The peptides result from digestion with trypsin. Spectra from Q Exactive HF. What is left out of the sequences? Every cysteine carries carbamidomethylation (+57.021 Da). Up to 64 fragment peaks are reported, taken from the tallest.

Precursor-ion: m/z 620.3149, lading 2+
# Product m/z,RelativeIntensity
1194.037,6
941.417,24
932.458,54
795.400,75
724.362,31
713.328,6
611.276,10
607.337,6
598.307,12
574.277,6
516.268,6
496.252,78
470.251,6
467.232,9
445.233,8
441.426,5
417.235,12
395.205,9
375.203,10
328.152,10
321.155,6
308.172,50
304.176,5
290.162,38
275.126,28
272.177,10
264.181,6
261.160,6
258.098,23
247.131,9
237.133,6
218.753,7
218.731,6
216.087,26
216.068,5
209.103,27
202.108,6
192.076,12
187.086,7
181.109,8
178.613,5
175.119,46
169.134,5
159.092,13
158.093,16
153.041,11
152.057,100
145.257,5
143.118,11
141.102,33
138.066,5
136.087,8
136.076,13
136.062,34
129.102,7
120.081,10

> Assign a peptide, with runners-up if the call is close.
* AVHHALDTGYR: 98%

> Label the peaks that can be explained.
496.252 [y4], 795.400 [y7], 932.458 [y8], 308.172 [b3], 175.119 [y1], 290.162 [b3-H2O], 724.362 [y6], 275.126 [internal HH], 209.103 [internal HA], 158.093 [y1-NH3], 136.076 [immonium Y], 417.235 [a4], 143.118 [a2], 611.276 [y5], 395.205 [y3], 247.131 [internal HH-CO], 445.233 [b4], 181.109 [internal HA-CO], 321.155 [y2-NH3], 237.133 [internal VH], 516.268 [b5]